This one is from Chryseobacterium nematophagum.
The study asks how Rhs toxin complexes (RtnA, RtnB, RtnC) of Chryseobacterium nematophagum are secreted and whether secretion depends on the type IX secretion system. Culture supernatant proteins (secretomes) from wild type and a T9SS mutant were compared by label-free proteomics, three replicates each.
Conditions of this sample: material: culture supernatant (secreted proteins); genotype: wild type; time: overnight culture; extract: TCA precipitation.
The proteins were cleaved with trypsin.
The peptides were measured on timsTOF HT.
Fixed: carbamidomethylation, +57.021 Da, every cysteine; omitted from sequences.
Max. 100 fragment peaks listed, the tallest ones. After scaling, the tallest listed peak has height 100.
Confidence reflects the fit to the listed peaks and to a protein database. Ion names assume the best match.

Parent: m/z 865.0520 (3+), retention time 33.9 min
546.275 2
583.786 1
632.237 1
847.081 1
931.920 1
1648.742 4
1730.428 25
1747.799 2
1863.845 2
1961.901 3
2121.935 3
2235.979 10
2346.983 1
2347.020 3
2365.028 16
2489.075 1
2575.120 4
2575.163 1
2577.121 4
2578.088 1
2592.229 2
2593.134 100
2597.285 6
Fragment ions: y4 546.275, y9^2+ 583.786, y13 1648.742, y14 1747.799, y15^2+ 931.920, y16 1961.901, y17 2121.935, y18 2235.979, y19 2365.028, b5 632.237, y19-18 2347.020, precursor 2593.134
Proposed peptide: DLENCVDVSEHQ(deam)EKTFDHFSR
Reliability: probable
Close rivals: none found
Molecular formula: C109H161N31O41S
Calculated mass: 2592.1187 Da
Precursor error: +6.0 ppm
Share of listed intensity explained: 75%
Bonds covered: 9 of 20